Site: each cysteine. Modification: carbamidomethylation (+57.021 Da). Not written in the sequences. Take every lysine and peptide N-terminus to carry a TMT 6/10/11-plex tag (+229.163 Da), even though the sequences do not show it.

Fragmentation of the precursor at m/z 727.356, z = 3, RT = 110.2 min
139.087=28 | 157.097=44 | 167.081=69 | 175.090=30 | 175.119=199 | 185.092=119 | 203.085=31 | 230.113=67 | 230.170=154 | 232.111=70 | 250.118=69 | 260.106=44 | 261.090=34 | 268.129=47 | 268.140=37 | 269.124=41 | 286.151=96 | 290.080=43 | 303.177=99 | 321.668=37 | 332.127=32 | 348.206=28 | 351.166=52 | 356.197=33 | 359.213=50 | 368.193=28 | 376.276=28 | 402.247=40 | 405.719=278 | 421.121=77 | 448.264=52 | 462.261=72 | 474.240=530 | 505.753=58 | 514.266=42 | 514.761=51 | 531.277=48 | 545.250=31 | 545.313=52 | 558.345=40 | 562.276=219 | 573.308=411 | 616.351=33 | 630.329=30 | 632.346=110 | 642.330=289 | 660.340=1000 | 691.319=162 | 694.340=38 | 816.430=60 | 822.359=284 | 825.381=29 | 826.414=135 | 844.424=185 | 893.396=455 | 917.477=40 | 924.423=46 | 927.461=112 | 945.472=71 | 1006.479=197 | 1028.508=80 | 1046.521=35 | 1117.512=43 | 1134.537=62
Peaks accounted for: b4 at 660.340, b2 at 474.240, y7 at 893.396, b3 at 573.308, b4-H2O at 642.330, y6 at 822.359, y4 at 562.276, y1 at 175.119, y8 at 1006.479, b6 at 844.424, y5 at 691.319, whole tag at 230.170, b6-H2O at 826.414, int SP at 185.092, b7-H2O at 927.461, a4 at 632.346, y2 at 303.177, y2-NH3 at 286.151, b8-H2O at 1028.508, int MEC at 421.121, b7 at 945.472, int CV-CO at 232.111, int SP-H2O at 167.081, int TQ at 230.113, y9 at 1134.537, a6 at 816.430, a3 at 545.313, b1 at 359.213, int CV at 260.106, int SP-CO at 157.097, int EC at 290.080, y9-NH3 at 1117.512, y3 at 402.247, a7 at 917.477, b8 at 1046.521, int ME at 261.090, int AME at 332.127, int AM at 203.085, y4-NH3 at 545.250, int AM-CO at 175.090
Match: EDVSPSTTQLAMECVQR
Reliability: 99%
Chemical formula: C86[13C]4H151N24[15N]O33S2
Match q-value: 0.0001
Observed mass: 2179.046 Da

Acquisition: Organism: Sus scrofa domesticus. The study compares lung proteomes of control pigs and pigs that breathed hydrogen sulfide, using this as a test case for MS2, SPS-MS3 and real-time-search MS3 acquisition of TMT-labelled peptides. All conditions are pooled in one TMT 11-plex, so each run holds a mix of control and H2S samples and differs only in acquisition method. The sample: material: lung tissue; tmt mix: control and hydrogen sulfide inhalation lung samples; fraction: fraction 4. The digesting enzyme was trypsin. Acquisition details: instrument Orbitrap Fusion Lumos, fragmentation HCD.